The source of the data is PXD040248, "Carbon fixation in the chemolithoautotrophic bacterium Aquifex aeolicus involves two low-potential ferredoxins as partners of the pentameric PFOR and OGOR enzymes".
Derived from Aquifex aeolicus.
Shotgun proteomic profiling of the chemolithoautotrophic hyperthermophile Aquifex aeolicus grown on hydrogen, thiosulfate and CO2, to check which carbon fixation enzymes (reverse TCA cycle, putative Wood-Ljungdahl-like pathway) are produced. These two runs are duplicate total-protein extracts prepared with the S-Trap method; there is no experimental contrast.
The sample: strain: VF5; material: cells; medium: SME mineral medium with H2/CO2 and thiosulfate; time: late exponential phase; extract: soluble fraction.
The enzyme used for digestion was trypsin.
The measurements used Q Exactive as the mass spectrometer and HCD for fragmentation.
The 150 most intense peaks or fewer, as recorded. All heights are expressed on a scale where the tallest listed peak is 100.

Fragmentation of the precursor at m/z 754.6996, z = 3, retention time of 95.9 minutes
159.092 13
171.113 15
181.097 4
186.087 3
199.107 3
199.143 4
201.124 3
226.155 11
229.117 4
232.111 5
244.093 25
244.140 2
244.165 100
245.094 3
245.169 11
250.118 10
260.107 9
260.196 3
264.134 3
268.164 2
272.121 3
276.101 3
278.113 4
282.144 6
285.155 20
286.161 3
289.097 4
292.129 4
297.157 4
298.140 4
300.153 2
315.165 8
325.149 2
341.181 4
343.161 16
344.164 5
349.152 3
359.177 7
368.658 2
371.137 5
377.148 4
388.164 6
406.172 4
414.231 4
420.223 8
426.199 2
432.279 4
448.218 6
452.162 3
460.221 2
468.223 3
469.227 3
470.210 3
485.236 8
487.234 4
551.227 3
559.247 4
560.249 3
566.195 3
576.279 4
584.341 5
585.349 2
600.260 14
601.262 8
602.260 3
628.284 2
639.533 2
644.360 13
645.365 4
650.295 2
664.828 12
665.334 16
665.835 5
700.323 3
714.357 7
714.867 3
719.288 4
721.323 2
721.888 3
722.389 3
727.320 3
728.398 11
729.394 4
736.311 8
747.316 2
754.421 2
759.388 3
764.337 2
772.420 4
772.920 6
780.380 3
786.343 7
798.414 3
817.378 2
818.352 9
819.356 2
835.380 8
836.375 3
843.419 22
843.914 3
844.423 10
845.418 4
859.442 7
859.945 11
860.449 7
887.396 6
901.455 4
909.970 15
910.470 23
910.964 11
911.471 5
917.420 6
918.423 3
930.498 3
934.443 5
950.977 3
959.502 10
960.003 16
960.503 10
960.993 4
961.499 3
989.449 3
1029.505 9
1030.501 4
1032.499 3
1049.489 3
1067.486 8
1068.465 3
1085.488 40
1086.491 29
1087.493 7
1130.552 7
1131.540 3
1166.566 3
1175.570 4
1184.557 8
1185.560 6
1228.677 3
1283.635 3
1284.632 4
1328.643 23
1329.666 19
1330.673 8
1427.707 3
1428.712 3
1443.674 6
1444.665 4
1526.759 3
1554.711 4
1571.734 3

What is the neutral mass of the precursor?
Subtract 1.00728 from the m/z and multiply the result by 3: 2261.077 Da.

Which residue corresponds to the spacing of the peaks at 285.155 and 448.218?
The difference is 163.063, which corresponds to tyrosine (Y), residue mass 163.063.

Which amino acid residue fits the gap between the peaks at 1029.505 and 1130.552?
Gap: 101.047 | Match: threonine (T) | Residue mass: 101.048

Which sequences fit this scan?
VANYQC[Carbamidomethyl]VVPTTWN[Deamidated]GSPKDPK - near certain

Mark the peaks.
159.092  Imm-W
171.113  b2
226.155  y2-H2O
244.165  y2
245.169  y2 13C
282.144  int PTT-H2O
285.155  b3
286.161  b3 13C
300.153  int PTT
341.181  y3-H2O
349.152  int ANY
359.177  int C[Carbamidomethyl]VV
388.164  int QC[Carbamidomethyl]V
406.172  int NYQ
420.223  a4
448.218  b4
452.162  int YQC[Carbamidomethyl]
487.234  int QC[Carbamidomethyl]VV
551.227  int YQC[Carbamidomethyl]V
559.247  b5-NH3
560.249  b5-NH3 13C
576.279  b5
584.341  y5
585.349  y5 13C
601.262  int PTTWN[Deamidated]
602.260  int PTTWN[Deamidated] 13C
664.828  y12^2
665.334  y12^2 13C
665.835  y12^2 13C2
714.357  y13^2
719.288  b6-NH3
728.398  y7
729.394  y7 13C
736.311  b6
817.378  b7-H2O
818.352  b7-NH3
819.356  b7-NH3 13C
835.380  b7
843.419  y8
844.423  y8 13C
917.420  b8-NH3
918.423  b8-NH3 13C
934.443  b8
1029.505  y9
1030.501  y9 13C
1049.489  b19-H2O^2
1130.552  y10
1131.540  p^2
1328.643  y12
1427.707  y13
1428.712  y13 13C
1526.759  y14

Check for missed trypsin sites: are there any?
Yes: after K17 (1 in all).

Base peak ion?
The peak at m/z 244.165 is y2: the last 2 residues (PK), charge 1+.